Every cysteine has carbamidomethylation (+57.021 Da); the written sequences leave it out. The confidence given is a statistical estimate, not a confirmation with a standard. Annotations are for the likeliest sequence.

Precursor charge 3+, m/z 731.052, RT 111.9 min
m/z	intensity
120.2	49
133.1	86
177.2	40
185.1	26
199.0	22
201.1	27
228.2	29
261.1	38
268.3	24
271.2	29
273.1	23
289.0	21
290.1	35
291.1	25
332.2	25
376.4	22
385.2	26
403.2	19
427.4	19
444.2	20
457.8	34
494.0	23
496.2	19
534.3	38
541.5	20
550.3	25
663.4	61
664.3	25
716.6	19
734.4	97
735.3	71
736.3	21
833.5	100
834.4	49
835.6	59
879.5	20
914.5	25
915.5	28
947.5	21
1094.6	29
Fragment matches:
290.1 y2 +RD
403.2 y3 +L
534.3 y4 +M
663.4 y5 +E
332.2 y5++
734.4 y6 +A
833.5 y7 +V
228.2 b2 +LN
914.5 b8
457.8 b8++
273.1 y2-NH3
385.2 y3-H2O
120.2 Imm-F
664.3 y5 iso1
834.4 y7 iso1
Putative peptide: LNTQQSLELAFLVAEMLRD
Probability: 90%
Molecular formula: C96H159N25O31S | Intensity explained: 46% | Cleavages seen: 8 of 18 | Protein: Phospho-2-dehydro-3-deoxyheptonate aldolase AroG (aroG, A0R033) | Position in protein: 446-464 | Protein's organism: Mycolicibacterium smegmatis

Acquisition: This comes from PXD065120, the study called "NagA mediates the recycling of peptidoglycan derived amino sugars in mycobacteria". Source organism: Mycolicibacterium smegmatis. Recorded for this sample: material: whole cells; medium: Middlebrook 7H9; time: mid-exponential phase (OD600 0.8); genotype: wild type. The proteins were cleaved with trypsin. The instrument was Orbitrap Fusion. Fragment tolerance: 0.5 m/z.